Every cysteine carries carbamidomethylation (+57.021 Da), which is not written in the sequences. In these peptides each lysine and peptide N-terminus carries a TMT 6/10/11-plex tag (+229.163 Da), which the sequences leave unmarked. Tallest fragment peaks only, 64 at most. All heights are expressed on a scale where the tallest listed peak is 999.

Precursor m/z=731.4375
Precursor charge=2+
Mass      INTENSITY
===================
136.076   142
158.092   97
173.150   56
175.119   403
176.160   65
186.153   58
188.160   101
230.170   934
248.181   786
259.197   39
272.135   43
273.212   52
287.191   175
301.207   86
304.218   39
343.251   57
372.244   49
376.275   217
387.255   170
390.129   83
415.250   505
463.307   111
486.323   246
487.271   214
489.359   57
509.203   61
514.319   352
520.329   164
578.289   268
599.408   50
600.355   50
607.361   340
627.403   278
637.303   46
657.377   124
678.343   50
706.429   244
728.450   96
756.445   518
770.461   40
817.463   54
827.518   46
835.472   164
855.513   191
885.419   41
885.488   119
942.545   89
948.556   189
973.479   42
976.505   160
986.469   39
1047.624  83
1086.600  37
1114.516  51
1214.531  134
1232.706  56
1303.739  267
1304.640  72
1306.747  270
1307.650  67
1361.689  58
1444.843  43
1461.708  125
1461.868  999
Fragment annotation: y1 +K (376.28), y2 +S (463.31), y3 +G (520.33), y4 +S (607.36), y5 +V (706.43), y6 +E (835.47), y7 +L (948.56), y8 +V (1047.62), b1 +G (287.19), b2 +Q (415.25), b3 +V (514.32), b4 +L (627.40), b5 +E (756.45), b6 +V (855.51), b7 +S (942.55), b9 +GS (1086.60), y6-H2O (817.46), a1 (259.20), a2 (387.26), a3 (486.32), a4 (599.41), a5 (728.45), a6 (827.52), parent (1461.87), intact tag (230.17)
Leading candidate: GQVLEVSGSK 99%
Modified residues: only the fixed ones; Intensity explained: 58%; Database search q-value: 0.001; Order taken from the database: none

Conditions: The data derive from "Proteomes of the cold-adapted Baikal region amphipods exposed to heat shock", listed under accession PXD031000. Sample details: organism: Eulimnogammarus cyaneus; material: whole body; mixed conditions: heat shock (24.6 °C, 24 h), control 6 °C before and after exposition, pooled reference. The protease here was trypsin. MS instrument: Q Exactive. Fragments with a clear isotope pattern were recalculated as singly charged ions.